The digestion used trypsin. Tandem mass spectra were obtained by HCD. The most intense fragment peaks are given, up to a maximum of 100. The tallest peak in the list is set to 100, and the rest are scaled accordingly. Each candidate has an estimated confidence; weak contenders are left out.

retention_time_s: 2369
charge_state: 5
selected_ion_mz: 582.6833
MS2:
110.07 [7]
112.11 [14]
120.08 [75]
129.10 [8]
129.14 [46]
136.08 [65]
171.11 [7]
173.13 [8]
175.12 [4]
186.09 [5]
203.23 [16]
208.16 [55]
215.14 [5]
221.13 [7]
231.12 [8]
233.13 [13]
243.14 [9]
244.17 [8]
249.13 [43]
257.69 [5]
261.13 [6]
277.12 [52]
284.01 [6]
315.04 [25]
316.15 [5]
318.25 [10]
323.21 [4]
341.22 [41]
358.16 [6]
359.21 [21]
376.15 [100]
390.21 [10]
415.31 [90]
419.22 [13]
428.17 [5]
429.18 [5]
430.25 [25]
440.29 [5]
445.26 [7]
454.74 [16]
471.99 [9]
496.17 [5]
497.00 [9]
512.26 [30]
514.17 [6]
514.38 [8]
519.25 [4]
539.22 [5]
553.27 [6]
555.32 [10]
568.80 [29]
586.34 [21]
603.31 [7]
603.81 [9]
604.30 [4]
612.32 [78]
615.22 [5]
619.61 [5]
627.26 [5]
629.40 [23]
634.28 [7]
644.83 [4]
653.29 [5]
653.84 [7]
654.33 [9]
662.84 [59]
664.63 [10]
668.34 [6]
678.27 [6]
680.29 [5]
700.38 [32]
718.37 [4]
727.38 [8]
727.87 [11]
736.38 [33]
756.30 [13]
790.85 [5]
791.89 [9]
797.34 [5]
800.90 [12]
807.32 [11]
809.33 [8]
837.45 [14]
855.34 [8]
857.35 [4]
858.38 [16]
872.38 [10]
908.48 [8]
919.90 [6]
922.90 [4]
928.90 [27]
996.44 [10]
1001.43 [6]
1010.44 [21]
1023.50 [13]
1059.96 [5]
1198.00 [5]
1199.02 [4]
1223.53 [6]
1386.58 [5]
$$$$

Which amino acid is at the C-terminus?
Arginine, i.e. R.

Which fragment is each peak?
y1 +R 175.12; y3 +PS 359.21; y4 +A 430.25; y6 +GV 586.34; y7 +N 700.38; y8 +H 837.45; y8^2+ 419.22; y9 +A 908.48; y9^2+ 454.74; y10 +D 1023.50; y10^2+ 512.26; y11^2+ +I 568.80; y12^2+ +S 612.32; y13^2+ +T 662.84; y14^2+ +F 736.38; y15^2+ +E 800.90; y12-H2O^2+ 603.31; y12-NH3^2+ 603.81; y13-H2O^2+ 653.84; y13-NH3^2+ 654.33; y14-NH3^2+ 727.87; y15-H2O^2+ 791.89; internal SID 316.15; internal IEF 390.21; immonium H 110.07; immonium F 120.08

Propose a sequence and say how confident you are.
- EDPKRC[Carbamidomethyl]HDGTIEFTSIDAHNGVAPSR: high, 99%

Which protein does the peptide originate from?
Serine/threonine-protein kinase VRK1 (VRK1, Q99986), residues 215 to 240.

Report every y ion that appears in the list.
y1, y3, y4, y6, y7, y8, y9, y10, y11, y12, y13, y14 and y15.

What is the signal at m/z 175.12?
m/z 175.12 is y1: the last residue (R), charge 1+.

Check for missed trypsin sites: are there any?
2, C-terminal to K4 and R5.